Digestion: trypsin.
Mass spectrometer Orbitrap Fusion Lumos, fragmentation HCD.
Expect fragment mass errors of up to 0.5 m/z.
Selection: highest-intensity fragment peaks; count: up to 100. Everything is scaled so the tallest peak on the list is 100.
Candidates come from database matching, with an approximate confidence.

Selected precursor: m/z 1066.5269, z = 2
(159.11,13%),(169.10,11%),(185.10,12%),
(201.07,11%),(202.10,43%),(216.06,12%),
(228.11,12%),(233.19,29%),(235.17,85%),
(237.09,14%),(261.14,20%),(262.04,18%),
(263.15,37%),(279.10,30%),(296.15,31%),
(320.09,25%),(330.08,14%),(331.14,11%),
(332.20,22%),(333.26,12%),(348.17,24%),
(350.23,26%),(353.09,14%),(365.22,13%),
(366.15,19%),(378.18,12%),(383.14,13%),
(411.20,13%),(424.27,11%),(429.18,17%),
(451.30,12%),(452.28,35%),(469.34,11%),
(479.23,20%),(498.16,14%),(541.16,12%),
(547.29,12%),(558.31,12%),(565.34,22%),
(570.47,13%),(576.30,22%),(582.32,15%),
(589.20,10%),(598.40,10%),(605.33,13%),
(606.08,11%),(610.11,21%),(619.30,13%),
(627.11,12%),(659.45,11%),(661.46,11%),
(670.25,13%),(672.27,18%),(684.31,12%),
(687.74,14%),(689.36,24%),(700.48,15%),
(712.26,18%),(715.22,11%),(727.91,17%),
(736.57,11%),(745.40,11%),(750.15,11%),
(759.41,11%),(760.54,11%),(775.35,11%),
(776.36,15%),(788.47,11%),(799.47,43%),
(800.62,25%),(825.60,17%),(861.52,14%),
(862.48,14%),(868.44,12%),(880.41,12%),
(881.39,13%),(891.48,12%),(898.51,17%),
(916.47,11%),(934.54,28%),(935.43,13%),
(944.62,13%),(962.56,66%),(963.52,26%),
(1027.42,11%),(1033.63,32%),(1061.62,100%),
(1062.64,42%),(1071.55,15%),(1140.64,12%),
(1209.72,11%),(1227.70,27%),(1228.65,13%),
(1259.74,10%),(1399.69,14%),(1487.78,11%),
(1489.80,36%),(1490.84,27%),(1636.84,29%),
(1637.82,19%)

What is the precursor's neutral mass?
(m/z − 1.00728) × 2 = 2131.039 Da.

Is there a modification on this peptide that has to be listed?
None to report.

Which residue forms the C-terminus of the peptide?
Y, tyrosine.

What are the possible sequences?
YVSFLSAGHVPTTEFLSNY
Confidence: 99%

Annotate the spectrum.
1061.62  b10
235.17  a2
962.56  b9
1062.64  b10 M+1
263.15  b2
1489.80  b14
1033.63  a10
296.15  y2
279.10  y2-NH3
1636.84  b15
934.54  a9
1490.84  b14 M+1
350.23  b3
963.52  b9 M+1
332.20  b3-H2O
479.23  b4-H2O or y4-NH3
1637.82  b15 M+1
366.15  y3-NH3
825.60  b8
582.32  a5
1071.55  y9
365.22  y3-H2O
383.14  y3
1140.64  b11-H2O
469.34  a4
1259.74  b12

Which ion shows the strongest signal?
m/z 1061.62, ion b10, the first 10 residues (YVSFLSAGHV), charge 1+.

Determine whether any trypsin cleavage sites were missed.
None present.

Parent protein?
Acetyl-CoA carboxylase, putative (Tb08.10K10.720, Q57YR7), residues 562 to 580.

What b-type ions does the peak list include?
b2, b3, b8, b9, b10, b12, b14 and b15.